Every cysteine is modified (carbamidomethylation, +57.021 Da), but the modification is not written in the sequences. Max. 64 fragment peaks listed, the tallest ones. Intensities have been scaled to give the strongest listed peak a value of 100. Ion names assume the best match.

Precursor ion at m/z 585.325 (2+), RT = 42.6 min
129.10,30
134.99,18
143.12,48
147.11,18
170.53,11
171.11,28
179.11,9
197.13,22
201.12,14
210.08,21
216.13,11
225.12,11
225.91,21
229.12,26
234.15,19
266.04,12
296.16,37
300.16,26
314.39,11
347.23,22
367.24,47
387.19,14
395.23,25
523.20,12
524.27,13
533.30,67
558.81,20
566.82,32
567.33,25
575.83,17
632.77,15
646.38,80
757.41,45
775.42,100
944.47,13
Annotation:
mz,ion
129.10,y1-18
143.12,AV-28 internal
147.11,y1
171.11,AV internal
197.13,a2
201.12,LS internal
216.13,y2-18
225.12,b2
229.12,VE internal
234.15,y2
296.16,b3
300.16,AVE internal
347.23,y3
367.24,a4
387.19,GELS internal
395.23,b4
524.27,b5
533.30,y5
646.38,y6
757.41,y7-18
775.42,y7
Top hit: [Gln->pyro-Glu]-QIAVELGELSK
Confidence: firm
Modifications: cyclisation to pyroglutamate on the N-terminus | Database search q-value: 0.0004 | Residues whose order the peaks leave open: Q1-I2, G7-E8

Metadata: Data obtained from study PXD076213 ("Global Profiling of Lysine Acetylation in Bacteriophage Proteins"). Protein cleavage by trypsin. Instrument and fragmentation method: Q Exactive HF, HCD.